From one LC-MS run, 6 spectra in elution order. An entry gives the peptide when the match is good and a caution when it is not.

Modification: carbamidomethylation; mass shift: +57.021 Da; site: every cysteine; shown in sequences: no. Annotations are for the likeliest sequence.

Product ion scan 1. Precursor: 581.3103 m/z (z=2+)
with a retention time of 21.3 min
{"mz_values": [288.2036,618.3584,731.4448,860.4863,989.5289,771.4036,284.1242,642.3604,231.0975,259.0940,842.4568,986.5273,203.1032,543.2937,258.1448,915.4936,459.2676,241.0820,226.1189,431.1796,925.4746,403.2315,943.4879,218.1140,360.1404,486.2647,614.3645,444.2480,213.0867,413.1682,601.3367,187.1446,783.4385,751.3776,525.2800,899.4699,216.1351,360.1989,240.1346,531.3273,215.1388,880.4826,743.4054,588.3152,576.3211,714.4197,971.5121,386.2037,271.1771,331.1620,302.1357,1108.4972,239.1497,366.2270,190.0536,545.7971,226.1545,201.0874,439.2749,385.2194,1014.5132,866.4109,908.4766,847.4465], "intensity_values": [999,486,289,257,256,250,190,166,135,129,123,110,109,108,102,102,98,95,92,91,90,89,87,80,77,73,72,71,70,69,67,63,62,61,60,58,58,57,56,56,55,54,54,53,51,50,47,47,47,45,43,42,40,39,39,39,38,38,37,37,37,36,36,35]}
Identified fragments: 288.2036 y2; 618.3584 y5; 731.4448 y6; 860.4863 y7; 989.5289 y8; 284.1242 b3-H2O; 231.0975 internal-TE; 259.0940 internal-EE; 203.1032 internal-TE-CO; 241.0820 internal-EE-H2O; 431.1796 b4; 403.2315 y3; 360.1404 internal-TEE; 486.2647 y8-H2O 2+; 444.2480 internal-ISKD; 213.0867 internal-TE-H2O; 413.1682 b4-H2O; 601.3367 y5-NH3; 216.1351 internal-SK; 531.3273 y4; 714.4197 y6-NH3; 971.5121 y8-H2O; 386.2037 y3-NH3; 271.1771 y2-NH3; 331.1620 internal-SKD; 302.1357 b3; 366.2270 y6 2+; 545.7971 y9 2+; 385.2194 y3-H2O
Ranking:
1. ATEEISKDLR, 99%
Formula: C48H84N14O19
Monoisotopic mass: 1160.6037 Da
Protein: ATPase family AAA domain-containing protein 3B (ATAD3B, Q5T9A4)
Protein positions: 421-430
Organism: Homo sapiens
Neutral mass: 1160.606 Da

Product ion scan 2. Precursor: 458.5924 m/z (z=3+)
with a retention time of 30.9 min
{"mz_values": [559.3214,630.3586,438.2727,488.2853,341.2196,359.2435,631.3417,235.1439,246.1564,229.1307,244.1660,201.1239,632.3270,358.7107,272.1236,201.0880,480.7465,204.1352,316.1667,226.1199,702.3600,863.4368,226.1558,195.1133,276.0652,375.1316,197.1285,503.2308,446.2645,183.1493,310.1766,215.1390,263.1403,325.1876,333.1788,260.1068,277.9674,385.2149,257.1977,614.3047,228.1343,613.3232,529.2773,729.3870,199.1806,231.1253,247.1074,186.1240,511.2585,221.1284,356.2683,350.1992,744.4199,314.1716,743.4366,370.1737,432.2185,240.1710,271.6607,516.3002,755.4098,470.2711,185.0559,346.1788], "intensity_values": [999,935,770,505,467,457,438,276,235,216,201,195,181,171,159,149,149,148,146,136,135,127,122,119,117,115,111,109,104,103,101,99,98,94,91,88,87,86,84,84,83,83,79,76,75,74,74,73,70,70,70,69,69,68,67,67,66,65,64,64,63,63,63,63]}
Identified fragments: 559.3214 y5; 630.3586 y6; 488.2853 y4; 359.2435 y3; 246.1564 y2; 229.1307 y2-NH3; 272.1236 internal-AAE; 316.1667 b5 2+; 503.2308 internal-KVCD; 257.1977 b2; 614.3047 b5-NH3; 613.3232 b5-H2O; 356.2683 b3; 744.4199 b6; 314.1716 internal-AEL; 743.4366 y7; 240.1710 b2-NH3; 516.3002 b4; 470.2711 y4-H2O
Ranking:
1. KKVCDIAAELAR, 99%
Formula: C58H104N18O18S
Monoisotopic mass: 1372.7497 Da
Protein: Importin-5 (IPO5, O00410)
Protein positions: 107-118
Organism: Homo sapiens
Neutral mass: 1372.755 Da

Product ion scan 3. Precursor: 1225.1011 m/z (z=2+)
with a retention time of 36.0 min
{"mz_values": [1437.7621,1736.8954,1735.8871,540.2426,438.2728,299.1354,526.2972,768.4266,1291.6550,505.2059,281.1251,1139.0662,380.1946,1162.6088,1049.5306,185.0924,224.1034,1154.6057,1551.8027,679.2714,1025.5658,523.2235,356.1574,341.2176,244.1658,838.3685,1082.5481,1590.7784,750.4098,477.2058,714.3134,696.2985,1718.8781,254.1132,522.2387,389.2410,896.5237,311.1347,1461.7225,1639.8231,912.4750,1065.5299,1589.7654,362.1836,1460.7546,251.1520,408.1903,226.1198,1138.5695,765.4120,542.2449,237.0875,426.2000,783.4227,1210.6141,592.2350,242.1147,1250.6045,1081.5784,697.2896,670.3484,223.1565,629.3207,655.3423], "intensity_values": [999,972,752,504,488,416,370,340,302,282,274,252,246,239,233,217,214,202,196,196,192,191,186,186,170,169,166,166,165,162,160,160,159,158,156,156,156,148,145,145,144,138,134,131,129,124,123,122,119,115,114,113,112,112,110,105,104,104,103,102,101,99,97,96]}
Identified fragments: 1437.7621 y12; 1736.8954 y15 M+1; 1735.8871 y15; 540.2426 internal-PSGPSN; 299.1354 internal-PSN; 526.2972 y4; 768.4266 y6; 281.1251 internal-PSN-H2O; 380.1946 internal-LEH; 224.1034 internal-PSG-H2O; 1154.6057 y9; 1551.8027 y13; 1025.5658 y8; 356.1574 internal-GPSN; 750.4098 y6-H2O; 714.3134 b8; 696.2985 b8-H2O; 1718.8781 y15-NH3; 254.1132 b3-H2O; 389.2410 y3; 896.5237 y7; 362.1836 internal-LEH-H2O; 542.2449 internal-PSVEE; 426.2000 internal-PSGPS; 242.1147 internal-PSG; 655.3423 y5
Ranking:
1. SSPSGPSNPSNPSVEEKLEHLEK, 90%
Formula: C103H165N29O40
Monoisotopic mass: 2448.1769 Da
Protein: BRI3-binding protein (BRI3BP, Q8WY22)
Protein positions: 207-229
Organism: Homo sapiens
Neutral mass: 2448.188 Da

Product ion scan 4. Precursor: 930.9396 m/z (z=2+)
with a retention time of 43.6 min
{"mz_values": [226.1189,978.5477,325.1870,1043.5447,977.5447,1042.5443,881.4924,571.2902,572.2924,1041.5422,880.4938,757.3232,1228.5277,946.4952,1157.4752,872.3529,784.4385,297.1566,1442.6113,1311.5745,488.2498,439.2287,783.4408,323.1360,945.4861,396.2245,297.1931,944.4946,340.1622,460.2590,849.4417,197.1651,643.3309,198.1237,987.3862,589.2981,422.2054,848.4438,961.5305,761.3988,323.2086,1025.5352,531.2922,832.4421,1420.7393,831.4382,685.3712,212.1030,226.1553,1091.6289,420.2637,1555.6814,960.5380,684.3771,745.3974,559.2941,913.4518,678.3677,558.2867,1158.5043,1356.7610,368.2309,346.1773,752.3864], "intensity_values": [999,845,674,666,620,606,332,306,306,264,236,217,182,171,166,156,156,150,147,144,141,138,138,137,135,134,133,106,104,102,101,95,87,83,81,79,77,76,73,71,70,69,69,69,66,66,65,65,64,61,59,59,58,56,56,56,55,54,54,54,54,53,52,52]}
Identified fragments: 757.3232 y6; 1228.5277 y11; 1157.4752 y10; 872.3529 y7; 987.3862 y8; 761.3988 b7; 1555.6814 y14-CH4SO
Ranking:
1. KLLMM(+15.99)AGIDDCYTSAR, 50%
2. KLLM(+15.99)MAGIDDCYTSAR, 40%
The fragments leave the site open.
Protein: Small ribosomal subunit protein uS5 (RPS2, P15880)
Protein positions: 212-227
Organism: Homo sapiens
Neutral mass: 1859.865 Da

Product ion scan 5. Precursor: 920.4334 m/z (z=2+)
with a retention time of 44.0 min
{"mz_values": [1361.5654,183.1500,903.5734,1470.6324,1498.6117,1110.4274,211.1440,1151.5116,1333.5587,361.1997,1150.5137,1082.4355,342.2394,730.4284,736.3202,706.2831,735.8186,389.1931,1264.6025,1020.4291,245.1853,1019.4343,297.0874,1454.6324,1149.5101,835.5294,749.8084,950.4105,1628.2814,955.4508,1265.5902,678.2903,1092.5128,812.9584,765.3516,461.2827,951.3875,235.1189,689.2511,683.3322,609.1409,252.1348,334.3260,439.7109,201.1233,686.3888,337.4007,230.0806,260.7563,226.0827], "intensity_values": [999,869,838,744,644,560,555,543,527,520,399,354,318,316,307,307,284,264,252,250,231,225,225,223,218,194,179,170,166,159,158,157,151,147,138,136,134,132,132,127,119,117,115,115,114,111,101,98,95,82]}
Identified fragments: 1361.5654 b13; 1498.6117 b14; 1110.4274 b10; 1333.5587 a13; 1082.4355 a10; 342.2394 y3; 730.4284 y7; 706.2831 b7; 389.1931 internal-PPGH; 245.1853 y2; 749.8084 b14 2+; 950.4105 b9; 689.2511 b7-NH3; 252.1348 internal-PPG
Ranking:
1. MSCGGGRPFCPPGHPLL, 90%
Formula: C79H122N24O21S3
Monoisotopic mass: 1838.8379 Da
Protein: ATPase family AAA domain-containing protein 3B (ATAD3B, Q5T9A4)
Protein positions: 632-648
Organism: Homo sapiens
Neutral mass: 1838.852 Da

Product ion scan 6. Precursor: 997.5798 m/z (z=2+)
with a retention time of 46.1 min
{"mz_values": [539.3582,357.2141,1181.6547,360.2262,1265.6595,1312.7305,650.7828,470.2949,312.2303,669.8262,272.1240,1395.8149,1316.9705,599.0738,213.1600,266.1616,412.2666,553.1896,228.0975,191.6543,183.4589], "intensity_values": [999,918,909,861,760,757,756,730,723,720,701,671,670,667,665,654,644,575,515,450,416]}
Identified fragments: 357.2141 b3; 1181.6547 y10; 470.2949 b4; 412.2666 y3
Ranking:
1. LKDIIVMNVDLQSIHKK, 90%
Formula: C89H156N24O25S
Monoisotopic mass: 1993.1394 Da
Protein: Intermembrane lipid transfer protein VPS13C (VPS13C, Q709C8)
Protein positions: 1644-1660
Organism: Homo sapiens
Neutral mass: 1993.145 Da

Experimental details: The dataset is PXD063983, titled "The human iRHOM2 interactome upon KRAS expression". The material is from Homo sapiens. Enzyme: trypsin. Setup: Q Exactive, HCD.